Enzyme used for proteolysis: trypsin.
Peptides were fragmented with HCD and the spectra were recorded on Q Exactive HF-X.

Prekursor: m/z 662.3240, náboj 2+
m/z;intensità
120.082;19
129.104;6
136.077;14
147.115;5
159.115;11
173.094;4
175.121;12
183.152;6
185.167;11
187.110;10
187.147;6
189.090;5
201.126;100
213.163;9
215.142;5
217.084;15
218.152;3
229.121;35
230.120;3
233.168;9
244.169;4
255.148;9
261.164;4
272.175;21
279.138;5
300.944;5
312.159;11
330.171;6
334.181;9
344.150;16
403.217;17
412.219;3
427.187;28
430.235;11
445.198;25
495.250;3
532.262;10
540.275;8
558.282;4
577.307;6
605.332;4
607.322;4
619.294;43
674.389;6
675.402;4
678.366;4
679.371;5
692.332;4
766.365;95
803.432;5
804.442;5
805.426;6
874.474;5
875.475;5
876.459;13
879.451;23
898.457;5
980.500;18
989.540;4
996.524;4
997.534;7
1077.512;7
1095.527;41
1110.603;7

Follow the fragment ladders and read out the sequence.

For the precursor at m/z 662.3240 in charge state 2+, the neutral mass is 1322.633 Da.

For the y series, read from the C-terminus and start from water plus a proton (19.018):
y1 175.121: +156.103 = R
y2 272.175: +97.054 = P
y3 403.217: +131.042 = M
y4 532.262: +129.045 = E
y5 619.294: +87.032 = S
y6 766.365: +147.071 = F
y7 879.451: +113.086 = L/I
y8 980.500: +101.049 = T
y9 1095.527: +115.027 = D
Beyond the last y ion, up to the whole peptide (MH+): 228.11 = a gap (could be D + L/I, or E + V, in either order)

b-ion series, N-terminus onward, starting at 1.007 (a proton):
b2 229.121: +228.114 = a gap (could be D + L/I, or E + V, in either order)
b3 344.150: +115.029 = D
b4 445.198: +101.048 = T
b5 558.282: +113.084 = L/I

Combined: <228.114>DTLFSEMPR. These steps give only the mass of each gap. L stands for leucine or isoleucine, which have the same mass.

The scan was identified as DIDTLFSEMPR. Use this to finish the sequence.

DI weighs 228.111, for the gap of 228.114.
Its calculated mass is 1322.618 Da, and the precursor gives 1322.633.

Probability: 0.99
What each peak is: 175.12 (y1 +R); 272.18 (y2 +P); 403.22 (y3 +M); 532.26 (y4 +E); 619.29 (y5 +S); 766.37 (y6 +F); 879.45 (y7 +L); 980.50 (y8 +T); 1095.53 (y9 +D); 229.12 (b2 +DI); 344.15 (b3 +D); 445.20 (b4 +T); 558.28 (b5 +L); 255.15 (y2-NH3); 1077.51 (y9-H2O); 427.19 (b4-H2O); 540.28 (b5-H2O); 201.13 (a2); 187.15 (TL-CO internal); 189.09 (DT-CO internal); 215.14 (TL internal); 217.08 (DT internal); 233.17 (LF-CO internal); 261.16 (LF internal); 312.16 (IDT-H2O internal); 330.17 (IDT internal); 120.08 (immonium F)